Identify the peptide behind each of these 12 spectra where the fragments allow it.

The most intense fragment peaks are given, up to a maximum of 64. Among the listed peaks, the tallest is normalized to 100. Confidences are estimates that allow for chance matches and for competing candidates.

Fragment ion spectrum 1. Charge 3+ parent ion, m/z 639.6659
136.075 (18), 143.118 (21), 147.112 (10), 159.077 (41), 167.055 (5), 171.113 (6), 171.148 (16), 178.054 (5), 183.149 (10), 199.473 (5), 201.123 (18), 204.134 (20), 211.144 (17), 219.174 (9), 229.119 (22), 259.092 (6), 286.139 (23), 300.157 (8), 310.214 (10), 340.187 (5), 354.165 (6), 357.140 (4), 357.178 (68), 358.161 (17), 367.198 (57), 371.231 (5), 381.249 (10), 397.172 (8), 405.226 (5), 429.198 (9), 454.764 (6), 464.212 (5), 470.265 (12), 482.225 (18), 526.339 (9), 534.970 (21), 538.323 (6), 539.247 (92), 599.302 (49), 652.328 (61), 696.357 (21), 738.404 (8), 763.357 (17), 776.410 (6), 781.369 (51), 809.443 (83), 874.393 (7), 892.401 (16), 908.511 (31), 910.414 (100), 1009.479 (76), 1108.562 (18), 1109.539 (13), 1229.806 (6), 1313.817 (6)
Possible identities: {"AVE[Carbamidomethyl]LEPLVVEELGDYGK": "possible", "[Carbamidomethyl]-AVELEPLVVEELGDYGK": "unlikely"}
The doubt is over which residue is modified.
Marked peaks under the best match:
136.075 18 imm Y
143.118 21 a2
147.112 10 y1
159.077 41 n/a
167.055 5 n/a
171.113 6 b2
171.148 16 n/a
178.054 5 n/a
183.149 10 internal PL-CO
199.473 5 n/a
201.123 18 internal VE-CO
204.134 20 y2
211.144 17 internal PL
219.174 9 n/a
229.119 22 internal VE
259.092 6 internal EE
286.139 23 internal VE[Carbamidomethyl]
300.157 8 internal E[Carbamidomethyl]L
310.214 10 internal PLV
340.187 5 internal LEP
354.165 6 n/a
357.140 4 n/a
357.178 68 b3
358.161 17 internal VEE
367.198 57 y3
371.231 5 n/a
381.249 10 n/a
397.172 8 n/a
405.226 5 n/a
429.198 9 internal E[Carbamidomethyl]LE
454.764 6 n/a
464.212 5 y4-H2O
470.265 12 b4
482.225 18 y4
526.339 9 n/a
534.970 21 n/a
538.323 6 internal PLVVE
539.247 92 y5
599.302 49 b5
652.328 61 y6
696.357 21 b6
738.404 8 n/a
763.357 17 y7-H2O
776.410 6 n/a
781.369 51 y7
809.443 83 b7
874.393 7 n/a
892.401 16 y8-H2O
908.511 31 b8
910.414 100 y8
1009.479 76 y9
1108.562 18 y10
1109.539 13 n/a
1229.806 6 n/a
1313.817 6 n/a

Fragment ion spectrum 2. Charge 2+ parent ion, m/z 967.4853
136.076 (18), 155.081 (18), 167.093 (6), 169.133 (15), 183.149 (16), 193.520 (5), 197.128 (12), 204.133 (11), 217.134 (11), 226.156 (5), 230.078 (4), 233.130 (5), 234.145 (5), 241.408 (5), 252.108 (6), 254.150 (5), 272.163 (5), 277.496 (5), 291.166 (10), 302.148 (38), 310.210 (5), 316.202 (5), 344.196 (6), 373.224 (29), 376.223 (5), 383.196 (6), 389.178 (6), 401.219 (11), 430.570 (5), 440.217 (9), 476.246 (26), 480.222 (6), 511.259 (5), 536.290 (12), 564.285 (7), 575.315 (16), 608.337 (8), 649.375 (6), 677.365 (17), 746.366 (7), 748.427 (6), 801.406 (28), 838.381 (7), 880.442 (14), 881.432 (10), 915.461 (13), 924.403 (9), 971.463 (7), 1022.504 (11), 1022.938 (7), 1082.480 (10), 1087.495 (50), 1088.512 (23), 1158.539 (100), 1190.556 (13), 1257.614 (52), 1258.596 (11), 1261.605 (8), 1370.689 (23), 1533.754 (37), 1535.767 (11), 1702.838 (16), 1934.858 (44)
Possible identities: not identified

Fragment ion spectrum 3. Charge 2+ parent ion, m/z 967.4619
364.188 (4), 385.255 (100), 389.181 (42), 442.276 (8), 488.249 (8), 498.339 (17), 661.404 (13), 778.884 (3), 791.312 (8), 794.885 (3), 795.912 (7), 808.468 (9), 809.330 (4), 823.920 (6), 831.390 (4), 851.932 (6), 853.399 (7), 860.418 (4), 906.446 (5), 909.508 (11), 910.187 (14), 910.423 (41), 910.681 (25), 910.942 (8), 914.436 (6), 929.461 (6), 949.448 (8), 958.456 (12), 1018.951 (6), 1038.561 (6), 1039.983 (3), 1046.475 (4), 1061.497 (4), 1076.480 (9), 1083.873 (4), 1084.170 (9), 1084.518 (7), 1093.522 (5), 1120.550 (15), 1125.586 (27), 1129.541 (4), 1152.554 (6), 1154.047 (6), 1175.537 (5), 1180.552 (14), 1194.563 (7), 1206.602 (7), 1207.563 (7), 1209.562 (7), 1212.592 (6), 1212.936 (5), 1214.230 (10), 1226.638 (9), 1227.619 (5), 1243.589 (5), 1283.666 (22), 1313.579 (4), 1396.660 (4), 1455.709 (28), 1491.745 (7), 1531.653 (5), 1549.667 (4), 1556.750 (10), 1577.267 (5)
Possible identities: {"VDYTD[Carbamidomethyl]GTSETFYIPLR": "probable"}
Theoretical neutral mass: 1932.9105 Da | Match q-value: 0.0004
Marked peaks:
364.188 4 n/a
385.255 100 y3
389.181 42 n/a
442.276 8 n/a
488.249 8 n/a
498.339 17 y4
661.404 13 y5
778.884 3 y13²⁺
791.312 8 b7-H2O
794.885 3 n/a
795.912 7 n/a
808.468 9 y6
809.330 4 b7
823.920 6 n/a
831.390 4 n/a
851.932 6 n/a
853.399 7 n/a
860.418 4 y14²⁺
906.446 5 n/a
909.508 11 y7
910.187 14 n/a
910.423 41 n/a
910.681 25 n/a
910.942 8 n/a
914.436 6 n/a
929.461 6 n/a
949.448 8 n/a
958.456 12 parent-H2O²⁺
1018.951 6 n/a
1038.561 6 y8
1039.983 3 n/a
1046.475 4 n/a
1061.497 4 n/a
1076.480 9 n/a
1083.873 4 n/a
1084.170 9 n/a
1084.518 7 n/a
1093.522 5 n/a
1120.550 15 n/a
1125.586 27 y9
1129.541 4 n/a
1152.554 6 n/a
1154.047 6 n/a
1175.537 5 n/a
1180.552 14 n/a
1194.563 7 n/a
1206.602 7 n/a
1207.563 7 n/a
1209.562 7 n/a
1212.592 6 n/a
1212.936 5 n/a
1214.230 10 n/a
1226.638 9 y10
1227.619 5 n/a
1243.589 5 n/a
1283.666 22 y11
1313.579 4 n/a
1396.660 4 n/a
1455.709 28 y12
1491.745 7 n/a
1531.653 5 b13-H2O
1549.667 4 b13
1556.750 10 y13
1577.267 5 n/a

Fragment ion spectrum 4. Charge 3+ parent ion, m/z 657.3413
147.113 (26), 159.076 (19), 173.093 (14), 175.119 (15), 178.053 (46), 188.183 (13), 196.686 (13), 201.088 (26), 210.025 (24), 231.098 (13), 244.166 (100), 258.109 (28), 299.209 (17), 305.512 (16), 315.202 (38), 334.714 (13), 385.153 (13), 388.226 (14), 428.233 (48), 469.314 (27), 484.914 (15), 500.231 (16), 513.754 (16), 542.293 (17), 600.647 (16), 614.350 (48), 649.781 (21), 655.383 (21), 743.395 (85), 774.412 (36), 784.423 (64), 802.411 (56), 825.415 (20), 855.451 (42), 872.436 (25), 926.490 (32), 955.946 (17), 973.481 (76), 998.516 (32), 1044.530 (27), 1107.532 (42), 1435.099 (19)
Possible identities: {"KAVVAE[Carbamidomethyl]EAAATEEVEAAPK": "likely", "KAVVAEE[Carbamidomethyl]AAATEEVEAAPK": "unlikely"}
The doubt is over which residue is modified.
Marked peaks under the best match:
147.113 26 y1
159.076 19 n/a
173.093 14 internal AT
175.119 15 n/a
178.053 46 n/a
188.183 13 n/a
196.686 13 n/a
201.088 26 internal EA
210.025 24 n/a
231.098 13 internal TE
244.166 100 y2
258.109 28 internal AE[Carbamidomethyl]
299.209 17 b3
305.512 16 n/a
315.202 38 y3
334.714 13 n/a
385.153 13 n/a
388.226 14 n/a
428.233 48 b8²⁺
469.314 27 b5
484.914 15 n/a
500.231 16 n/a
513.754 16 y10-H2O²⁺
542.293 17 n/a
600.647 16 n/a
614.350 48 y6
649.781 21 n/a
655.383 21 b6
743.395 85 y7
774.412 36 n/a
784.423 64 b7
802.411 56 n/a
825.415 20 n/a
855.451 42 b8
872.436 25 y8
926.490 32 b9
955.946 17 n/a
973.481 76 y9
998.516 32 n/a
1044.530 27 y10
1107.532 42 n/a
1435.099 19 n/a

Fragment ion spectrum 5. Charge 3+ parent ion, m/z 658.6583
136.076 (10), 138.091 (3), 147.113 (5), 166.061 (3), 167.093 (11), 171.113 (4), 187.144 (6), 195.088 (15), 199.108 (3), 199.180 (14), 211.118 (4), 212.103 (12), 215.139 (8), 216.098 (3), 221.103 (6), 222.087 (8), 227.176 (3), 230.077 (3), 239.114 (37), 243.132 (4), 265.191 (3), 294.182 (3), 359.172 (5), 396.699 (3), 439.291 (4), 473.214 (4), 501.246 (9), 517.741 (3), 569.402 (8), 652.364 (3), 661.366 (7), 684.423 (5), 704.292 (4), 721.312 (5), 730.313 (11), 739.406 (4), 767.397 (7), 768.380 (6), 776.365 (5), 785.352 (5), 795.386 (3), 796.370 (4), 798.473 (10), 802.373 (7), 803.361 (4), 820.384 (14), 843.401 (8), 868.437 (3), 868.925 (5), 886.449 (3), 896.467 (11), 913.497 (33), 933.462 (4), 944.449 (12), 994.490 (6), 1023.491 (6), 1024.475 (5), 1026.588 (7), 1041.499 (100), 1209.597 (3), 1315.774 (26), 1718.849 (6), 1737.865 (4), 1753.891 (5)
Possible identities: {"[Carbamidomethyl]-EKYENVIPTINDYYR": "unlikely", "E[Carbamidomethyl]KYENVIPTINDYYR": "unlikely", "EKYE[Carbamidomethyl]NVIPTINDYYR": "unlikely"}
The doubt is over which residue is modified.
Marked peaks under the best match:
136.076 10 imm Y
138.091 3 n/a
147.113 5 n/a
166.061 3 n/a
167.093 11 n/a
171.113 4 n/a
187.144 6 n/a
195.088 15 n/a
199.108 3 n/a
199.180 14 n/a
211.118 4 n/a
212.103 12 n/a
215.139 8 n/a
216.098 3 n/a
221.103 6 n/a
222.087 8 n/a
227.176 3 n/a
230.077 3 n/a
239.114 37 n/a
243.132 4 n/a
265.191 3 n/a
294.182 3 n/a
359.172 5 n/a
396.699 3 n/a
439.291 4 n/a
473.214 4 n/a
501.246 9 y3
517.741 3 n/a
569.402 8 n/a
652.364 3 n/a
661.366 7 n/a
684.423 5 n/a
704.292 4 b5-NH3
721.312 5 b5
730.313 11 y5
739.406 4 n/a
767.397 7 n/a
768.380 6 n/a
776.365 5 n/a
785.352 5 n/a
795.386 3 n/a
796.370 4 n/a
798.473 10 n/a
802.373 7 b6-H2O
803.361 4 b6-NH3
820.384 14 b6
843.401 8 y6
868.437 3 n/a
868.925 5 n/a
886.449 3 n/a
896.467 11 n/a
913.497 33 n/a
933.462 4 b7
944.449 12 y7
994.490 6 n/a
1023.491 6 y8-H2O
1024.475 5 y8-NH3
1026.588 7 n/a
1041.499 100 y8
1209.597 3 n/a
1315.774 26 n/a
1718.849 6 n/a
1737.865 4 n/a
1753.891 5 n/a

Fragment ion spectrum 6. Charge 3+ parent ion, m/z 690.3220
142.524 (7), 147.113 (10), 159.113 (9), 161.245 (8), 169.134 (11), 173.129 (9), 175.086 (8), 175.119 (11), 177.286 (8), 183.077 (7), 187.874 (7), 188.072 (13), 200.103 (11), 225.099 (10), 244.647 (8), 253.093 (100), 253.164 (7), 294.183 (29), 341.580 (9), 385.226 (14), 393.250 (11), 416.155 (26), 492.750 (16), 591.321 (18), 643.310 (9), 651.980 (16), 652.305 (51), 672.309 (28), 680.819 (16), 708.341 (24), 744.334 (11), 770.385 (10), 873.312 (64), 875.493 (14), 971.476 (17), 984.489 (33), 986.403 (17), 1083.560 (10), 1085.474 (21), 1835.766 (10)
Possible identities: {"DHYNNNDIVFK[Carbamidomethyl]GFSEGR": "possible", "DHYNNNDIVFKGFSE[Carbamidomethyl]GR": "unlikely"}
The doubt is over which residue is modified.
Marked peaks under the best match:
142.524 7 n/a
147.113 10 n/a
159.113 9 n/a
161.245 8 n/a
169.134 11 n/a
173.129 9 n/a
175.086 8 n/a
175.119 11 y1
177.286 8 n/a
183.077 7 n/a
187.874 7 n/a
188.072 13 n/a
200.103 11 n/a
225.099 10 a2
244.647 8 n/a
253.093 100 b2
253.164 7 n/a
294.183 29 n/a
341.580 9 n/a
385.226 14 n/a
393.250 11 n/a
416.155 26 b3
492.750 16 y8²⁺
591.321 18 n/a
643.310 9 n/a
651.980 16 y16³⁺
652.305 51 y6
672.309 28 n/a
680.819 16 n/a
708.341 24 n/a
744.334 11 n/a
770.385 10 y13²⁺
873.312 64 b7
875.493 14 n/a
971.476 17 n/a
984.489 33 y8
986.403 17 b8
1083.560 10 y9
1085.474 21 b9
1835.766 10 n/a

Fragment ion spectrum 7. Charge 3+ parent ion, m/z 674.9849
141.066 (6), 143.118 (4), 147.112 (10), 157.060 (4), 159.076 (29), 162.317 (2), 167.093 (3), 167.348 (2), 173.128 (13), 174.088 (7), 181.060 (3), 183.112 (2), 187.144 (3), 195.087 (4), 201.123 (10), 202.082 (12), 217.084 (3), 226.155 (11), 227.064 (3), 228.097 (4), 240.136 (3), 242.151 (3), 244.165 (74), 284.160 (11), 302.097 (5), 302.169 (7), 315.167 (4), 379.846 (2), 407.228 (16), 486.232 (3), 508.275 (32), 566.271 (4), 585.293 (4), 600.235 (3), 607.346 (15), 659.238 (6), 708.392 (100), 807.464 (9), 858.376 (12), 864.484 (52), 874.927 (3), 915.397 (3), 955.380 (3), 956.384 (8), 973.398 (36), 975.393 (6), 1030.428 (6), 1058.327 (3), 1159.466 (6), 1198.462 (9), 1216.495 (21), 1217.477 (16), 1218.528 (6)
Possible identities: not identified

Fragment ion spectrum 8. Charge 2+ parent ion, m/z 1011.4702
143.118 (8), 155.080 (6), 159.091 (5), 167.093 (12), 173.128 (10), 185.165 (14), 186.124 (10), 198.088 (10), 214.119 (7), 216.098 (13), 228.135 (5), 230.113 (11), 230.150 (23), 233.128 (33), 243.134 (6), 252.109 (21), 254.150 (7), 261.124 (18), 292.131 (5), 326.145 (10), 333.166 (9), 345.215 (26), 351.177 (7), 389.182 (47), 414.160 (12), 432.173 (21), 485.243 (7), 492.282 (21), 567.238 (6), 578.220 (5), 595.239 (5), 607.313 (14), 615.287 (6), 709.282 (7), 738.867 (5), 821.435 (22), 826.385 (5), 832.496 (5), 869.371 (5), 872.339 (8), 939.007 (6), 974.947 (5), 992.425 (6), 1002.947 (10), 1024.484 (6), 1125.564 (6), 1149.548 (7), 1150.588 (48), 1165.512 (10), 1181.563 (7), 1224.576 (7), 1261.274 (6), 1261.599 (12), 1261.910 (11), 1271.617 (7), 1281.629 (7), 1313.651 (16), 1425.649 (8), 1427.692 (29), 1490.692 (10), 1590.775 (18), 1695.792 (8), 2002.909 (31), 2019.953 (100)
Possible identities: {"[Carbamidomethyl]-TGTDYNYTEVTIDFPTK": "likely"}
Marked peaks:
143.118 8 n/a
155.080 6 n/a
159.091 5 n/a
167.093 12 n/a
173.128 10 n/a
185.165 14 n/a
186.124 10 n/a
198.088 10 b2-H2O
214.119 7 n/a
216.098 13 b2
228.135 5 n/a
230.113 11 n/a
230.150 23 y2-H2O
233.128 33 n/a
243.134 6 n/a
252.109 21 n/a
254.150 7 n/a
261.124 18 n/a
292.131 5 n/a
326.145 10 n/a
333.166 9 n/a
345.215 26 y3
351.177 7 n/a
389.182 47 n/a
414.160 12 b4-H2O
432.173 21 b4
485.243 7 n/a
492.282 21 y4
567.238 6 a5
578.220 5 n/a
595.239 5 b5
607.313 14 y5
615.287 6 n/a
709.282 7 b6
738.867 5 n/a
821.435 22 y7
826.385 5 n/a
832.496 5 n/a
869.371 5 n/a
872.339 8 b7
939.007 6 n/a
974.947 5 n/a
992.425 6 n/a
1002.947 10 parent-NH3²⁺
1024.484 6 n/a
1125.564 6 n/a
1149.548 7 n/a
1150.588 48 y10
1165.512 10 n/a
1181.563 7 n/a
1224.576 7 n/a
1261.274 6 n/a
1261.599 12 n/a
1261.910 11 n/a
1271.617 7 n/a
1281.629 7 n/a
1313.651 16 y11
1425.649 8 n/a
1427.692 29 y12
1490.692 10 n/a
1590.775 18 y13
1695.792 8 n/a
2002.909 31 n/a
2019.953 100 n/a

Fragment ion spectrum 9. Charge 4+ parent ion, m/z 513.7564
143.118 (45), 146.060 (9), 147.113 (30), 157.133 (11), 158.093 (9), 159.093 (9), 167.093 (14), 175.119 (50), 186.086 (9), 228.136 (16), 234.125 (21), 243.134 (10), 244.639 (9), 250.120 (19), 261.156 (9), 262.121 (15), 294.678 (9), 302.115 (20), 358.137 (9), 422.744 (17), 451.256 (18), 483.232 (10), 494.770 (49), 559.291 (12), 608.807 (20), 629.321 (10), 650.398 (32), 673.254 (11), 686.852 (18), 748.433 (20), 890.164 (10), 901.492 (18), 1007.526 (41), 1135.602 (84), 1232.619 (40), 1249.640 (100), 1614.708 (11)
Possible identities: {"ANFNENINFSGH[Carbamidomethyl]FSLKR": "likely"}
Marked peaks:
143.118 45 n/a
146.060 9 n/a
147.113 30 n/a
157.133 11 n/a
158.093 9 a2
159.093 9 n/a
167.093 14 n/a
175.119 50 y1
186.086 9 b2
228.136 16 internal NI
234.125 21 n/a
243.134 10 n/a
244.639 9 n/a
250.120 19 n/a
261.156 9 n/a
262.121 15 n/a
294.678 9 n/a
302.115 20 n/a
358.137 9 internal NEN
422.744 17 y6²⁺
451.256 18 y7²⁺
483.232 10 n/a
494.770 49 y8²⁺
559.291 12 y9-H2O²⁺
608.807 20 n/a
629.321 10 n/a
650.398 32 y5
673.254 11 b6-NH3
686.852 18 n/a
748.433 20 n/a
890.164 10 n/a
901.492 18 y7
1007.526 41 n/a
1135.602 84 y9
1232.619 40 y10-NH3
1249.640 100 y10
1614.708 11 n/a

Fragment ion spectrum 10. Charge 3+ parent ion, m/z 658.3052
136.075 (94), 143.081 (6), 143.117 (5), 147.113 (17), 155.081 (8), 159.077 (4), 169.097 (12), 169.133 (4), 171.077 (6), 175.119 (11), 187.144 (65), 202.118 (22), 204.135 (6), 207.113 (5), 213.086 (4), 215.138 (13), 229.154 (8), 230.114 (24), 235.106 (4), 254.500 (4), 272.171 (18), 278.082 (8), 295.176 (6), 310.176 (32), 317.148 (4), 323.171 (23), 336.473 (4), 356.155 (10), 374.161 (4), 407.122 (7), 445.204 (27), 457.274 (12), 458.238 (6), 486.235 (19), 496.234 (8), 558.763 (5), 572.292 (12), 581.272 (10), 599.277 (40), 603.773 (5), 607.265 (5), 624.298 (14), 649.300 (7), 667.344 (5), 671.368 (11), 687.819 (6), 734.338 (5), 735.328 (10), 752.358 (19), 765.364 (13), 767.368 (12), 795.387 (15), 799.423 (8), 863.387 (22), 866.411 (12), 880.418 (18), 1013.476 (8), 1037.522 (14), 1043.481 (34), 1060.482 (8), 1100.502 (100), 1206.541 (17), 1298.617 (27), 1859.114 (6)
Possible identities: {"[Carbamidomethyl]-TASGAPGPAYYQQQADYK": "probable"}
Theoretical neutral mass: 1971.8963 Da | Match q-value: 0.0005
Marked peaks:
136.075 94 imm Y
143.081 6 n/a
143.117 5 n/a
147.113 17 y1
155.081 8 internal PG
159.077 4 b1
169.097 12 internal AP
169.133 4 n/a
171.077 6 n/a
175.119 11 n/a
187.144 65 n/a
202.118 22 a2
204.135 6 n/a
207.113 5 internal AY-CO
213.086 4 n/a
215.138 13 n/a
229.154 8 n/a
230.114 24 b2
235.106 4 internal AY
254.500 4 n/a
272.171 18 n/a
278.082 8 n/a
295.176 6 n/a
310.176 32 y2
317.148 4 b3
323.171 23 internal APGP
336.473 4 n/a
356.155 10 b4-H2O
374.161 4 n/a
407.122 7 n/a
445.204 27 b5
457.274 12 n/a
458.238 6 n/a
486.235 19 internal PGPAY
496.234 8 y4
558.763 5 n/a
572.292 12 n/a
581.272 10 b7-H2O
599.277 40 b7
603.773 5 y9²⁺
607.265 5 y5-NH3
624.298 14 y5
649.300 7 internal PGPAYY
667.344 5 n/a
671.368 11 n/a
687.819 6 y11²⁺
734.338 5 y6-H2O
735.328 10 y6-NH3
752.358 19 y6
765.364 13 n/a
767.368 12 b9
795.387 15 n/a
799.423 8 n/a
863.387 22 y7-NH3
866.411 12 n/a
880.418 18 y7
1013.476 8 n/a
1037.522 14 n/a
1043.481 34 y8
1060.482 8 n/a
1100.502 100 n/a
1206.541 17 y9
1298.617 27 n/a
1859.114 6 n/a

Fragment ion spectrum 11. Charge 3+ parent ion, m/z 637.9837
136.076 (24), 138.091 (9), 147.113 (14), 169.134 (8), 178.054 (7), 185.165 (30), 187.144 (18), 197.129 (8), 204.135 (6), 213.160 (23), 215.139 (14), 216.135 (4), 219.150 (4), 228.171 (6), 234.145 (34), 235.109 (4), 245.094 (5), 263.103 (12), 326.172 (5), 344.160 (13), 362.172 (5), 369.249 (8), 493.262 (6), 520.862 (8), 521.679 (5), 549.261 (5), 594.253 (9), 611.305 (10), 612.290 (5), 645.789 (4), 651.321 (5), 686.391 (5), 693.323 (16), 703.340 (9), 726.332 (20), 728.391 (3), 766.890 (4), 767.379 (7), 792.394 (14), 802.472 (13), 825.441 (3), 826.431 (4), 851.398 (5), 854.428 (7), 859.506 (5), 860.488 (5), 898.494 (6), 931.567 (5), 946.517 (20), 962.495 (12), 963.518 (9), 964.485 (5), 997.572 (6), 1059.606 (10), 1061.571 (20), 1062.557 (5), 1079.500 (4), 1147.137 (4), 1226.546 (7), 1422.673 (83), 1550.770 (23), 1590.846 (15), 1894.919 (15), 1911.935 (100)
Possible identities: {"[Formyl]-FSVKPVENEKDTFESK": "possible", "FS[Formyl]VKPVENEKDTFESK": "unlikely"}
The doubt is over which residue is modified.
From protein: Peptidase M1 membrane alanine aminopeptidase domain-containing protein (SAMN05444388_104142, A0A1M5MDU4)
Marked peaks under the best match:
136.076 24 n/a
138.091 9 n/a
147.113 14 y1
169.134 8 n/a
178.054 7 n/a
185.165 30 n/a
187.144 18 n/a
197.129 8 n/a
204.135 6 n/a
213.160 23 n/a
215.139 14 n/a
216.135 4 y2-H2O
219.150 4 n/a
228.171 6 n/a
234.145 34 y2
235.109 4 a2
245.094 5 b2-H2O
263.103 12 b2
326.172 5 internal PVE
344.160 13 b3-H2O
362.172 5 b3
369.249 8 n/a
493.262 6 n/a
520.862 8 n/a
521.679 5 n/a
549.261 5 y9²⁺
594.253 9 n/a
611.305 10 y5
612.290 5 n/a
645.789 4 n/a
651.321 5 b11²⁺
686.391 5 b6
693.323 16 n/a
703.340 9 n/a
726.332 20 y6
728.391 3 n/a
766.890 4 y13-H2O²⁺
767.379 7 y13-NH3²⁺
792.394 14 n/a
802.472 13 n/a
825.441 3 n/a
826.431 4 n/a
851.398 5 n/a
854.428 7 y7
859.506 5 n/a
860.488 5 n/a
898.494 6 n/a
931.567 5 n/a
946.517 20 n/a
962.495 12 n/a
963.518 9 n/a
964.485 5 n/a
997.572 6 n/a
1059.606 10 n/a
1061.571 20 n/a
1062.557 5 n/a
1079.500 4 y9-H2O
1147.137 4 n/a
1226.546 7 y10
1422.673 83 y12
1550.770 23 y13
1590.846 15 n/a
1894.919 15 n/a
1911.935 100 parent

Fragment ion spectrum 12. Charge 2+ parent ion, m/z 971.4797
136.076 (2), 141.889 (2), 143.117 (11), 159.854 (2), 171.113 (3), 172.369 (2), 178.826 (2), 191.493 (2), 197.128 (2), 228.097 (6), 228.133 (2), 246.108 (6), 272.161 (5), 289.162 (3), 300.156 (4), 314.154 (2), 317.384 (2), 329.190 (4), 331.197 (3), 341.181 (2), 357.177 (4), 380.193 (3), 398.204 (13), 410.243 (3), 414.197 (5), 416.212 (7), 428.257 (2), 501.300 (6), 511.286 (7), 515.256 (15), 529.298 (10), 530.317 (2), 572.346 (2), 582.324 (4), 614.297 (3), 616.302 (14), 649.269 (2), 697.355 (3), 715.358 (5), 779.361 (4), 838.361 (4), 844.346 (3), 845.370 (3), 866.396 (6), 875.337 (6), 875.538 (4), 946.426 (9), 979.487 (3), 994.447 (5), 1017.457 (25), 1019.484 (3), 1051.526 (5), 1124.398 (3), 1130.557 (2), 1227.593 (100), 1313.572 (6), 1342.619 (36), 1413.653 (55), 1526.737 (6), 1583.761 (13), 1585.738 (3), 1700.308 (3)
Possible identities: {"TSGLGIADPIATNDTPE[Carbamidomethyl]GR": "possible"}
Marked peaks:
136.076 2 n/a
141.889 2 n/a
143.117 11 internal GL-CO
159.854 2 n/a
171.113 3 internal GL
172.369 2 n/a
178.826 2 n/a
191.493 2 n/a
197.128 2 n/a
228.097 6 b3-H2O
228.133 2 internal GLG
246.108 6 b3
272.161 5 n/a
289.162 3 n/a
300.156 4 internal IAD
314.154 2 n/a
317.384 2 n/a
329.190 4 n/a
331.197 3 n/a
341.181 2 b4-H2O
357.177 4 internal GIAD
380.193 3 n/a
398.204 13 b5-H2O
410.243 3 n/a
414.197 5 n/a
416.212 7 b5
428.257 2 n/a
501.300 6 a6
511.286 7 b6-H2O
515.256 15 y4
529.298 10 b6
530.317 2 n/a
572.346 2 n/a
582.324 4 b7-H2O
614.297 3 y11²⁺
616.302 14 y5
649.269 2 n/a
697.355 3 b8-H2O
715.358 5 b8
779.361 4 n/a
838.361 4 n/a
844.346 3 n/a
845.370 3 y7
866.396 6 n/a
875.337 6 n/a
875.538 4 n/a
946.426 9 y8
979.487 3 n/a
994.447 5 n/a
1017.457 25 y9
1019.484 3 n/a
1051.526 5 n/a
1124.398 3 n/a
1130.557 2 n/a
1227.593 100 y11
1313.572 6 n/a
1342.619 36 y12
1413.653 55 y13
1526.737 6 y14
1583.761 13 y15
1585.738 3 n/a
1700.308 3 n/a

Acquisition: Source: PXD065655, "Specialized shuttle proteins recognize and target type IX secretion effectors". Species sampled: Flavobacterium johnsoniae. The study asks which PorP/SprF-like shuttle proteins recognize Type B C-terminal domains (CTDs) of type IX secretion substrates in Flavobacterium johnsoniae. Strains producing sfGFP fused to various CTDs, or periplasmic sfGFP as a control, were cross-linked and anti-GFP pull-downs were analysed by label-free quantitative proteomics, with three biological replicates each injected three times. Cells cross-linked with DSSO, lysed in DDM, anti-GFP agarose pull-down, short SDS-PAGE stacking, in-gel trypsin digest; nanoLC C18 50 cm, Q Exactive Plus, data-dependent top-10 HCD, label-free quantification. Digested with trypsin. The mass spectrometer used for acquisition was Q Exactive Plus. Fragment m/z values are singly charged equivalents where a charge could be assigned, and as recorded otherwise.